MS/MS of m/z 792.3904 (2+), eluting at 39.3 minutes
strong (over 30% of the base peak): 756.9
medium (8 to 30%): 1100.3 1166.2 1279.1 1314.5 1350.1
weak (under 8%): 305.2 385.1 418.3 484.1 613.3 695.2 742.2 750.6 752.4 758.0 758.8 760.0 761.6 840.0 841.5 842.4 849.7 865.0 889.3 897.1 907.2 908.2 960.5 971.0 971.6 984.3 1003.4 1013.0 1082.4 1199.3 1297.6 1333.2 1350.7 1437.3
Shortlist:
1) [+57.0215]-LVDVEEM[+15.9949]NYLASK [0.70]
Measured neutral mass: 1582.766 Da
Fragment matches: 305.2 -> y3+, 418.3 -> y4+, 695.2 -> y6+, 842.4 -> y7+, 1100.3 -> y9+, 1199.3 -> y10+, 1314.5 -> y11+, 385.1 -> b3+, 484.1 -> b4+, 613.3 -> b5+, 742.2 -> b6+, 889.3 -> b7+, 1003.4 -> b8+, 1166.2 -> b9+, 1279.1 -> b10+, 1350.7 -> b11+, 1082.4 -> y9-H2O+

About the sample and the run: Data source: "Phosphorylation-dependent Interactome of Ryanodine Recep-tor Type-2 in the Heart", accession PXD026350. This sample is of Mus musculus origin. The study maps proteins that bind the cardiac ryanodine receptor RyR2 in mouse ventricles and asks how phosphorylation at serine 2814 changes these interactions. Wild-type ventricular lysates were pulled down with anti-RyR2 antibody, IgG isotype control or beads only. Parallel anti-RyR2 pull-downs were done from wild-type, S2814A (non-phosphorylatable) and S2814D (phosphomimetic) knock-in mice. Sample conditions: material: heart ventricle lysate. Protease for the digest: trypsin. Fragmentation: CID; instrument: LTQ Orbitrap Discovery. Low-resolution MS/MS; allow 0.5 m/z on fragment masses.